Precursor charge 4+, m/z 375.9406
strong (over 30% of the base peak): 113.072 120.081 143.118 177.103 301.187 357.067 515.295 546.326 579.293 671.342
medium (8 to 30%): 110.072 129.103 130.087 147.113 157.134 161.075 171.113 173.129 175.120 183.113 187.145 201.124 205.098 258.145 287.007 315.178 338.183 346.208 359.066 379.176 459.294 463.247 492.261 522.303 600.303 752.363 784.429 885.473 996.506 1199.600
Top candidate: GMINAETLAHC(cam)KR (confident)
Monoisotopic mass: 1499.7337 Da
Intensity explained: 19%
Backbone bonds with an ion: 7 of 12
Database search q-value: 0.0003
From protein: Hydroxyacid dehydrogenase (HWQ14_06310, A0A7H8UBS4)
Position in protein: 212-224
Neutral mass: 1499.733 Da
Stretches of unproven order: G1-I3, N4-E6, C11-K12
Annotation: {"imm(H)": 110.072, "a2": 161.075, "y1": 175.120, "y3": 463.247, "y4": 600.303, "y5": 671.342, "y6": 784.429, "y7": 885.473, "y8-H2O": 996.506, "y10": 1199.600}

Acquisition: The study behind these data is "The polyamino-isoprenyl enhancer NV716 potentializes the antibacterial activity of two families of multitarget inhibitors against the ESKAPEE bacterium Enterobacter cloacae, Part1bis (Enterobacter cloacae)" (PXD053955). Material from Enterobacter cloacae was analysed. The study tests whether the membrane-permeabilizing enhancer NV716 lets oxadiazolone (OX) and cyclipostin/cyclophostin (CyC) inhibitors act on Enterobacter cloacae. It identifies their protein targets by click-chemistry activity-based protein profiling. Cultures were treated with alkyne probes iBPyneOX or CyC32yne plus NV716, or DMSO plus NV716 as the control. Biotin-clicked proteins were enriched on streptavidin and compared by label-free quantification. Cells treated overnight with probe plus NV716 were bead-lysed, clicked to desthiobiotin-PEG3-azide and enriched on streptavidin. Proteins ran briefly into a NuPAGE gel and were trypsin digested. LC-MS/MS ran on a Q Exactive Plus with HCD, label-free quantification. Sample details: strain: ATCC 23355; material: cell lysate; extract: streptavidin enrichment of click-labelled proteins. Digestion was done with trypsin. Instrument of acquisition: Q Exactive Plus. Note that fragments of known charge are reported as if singly charged.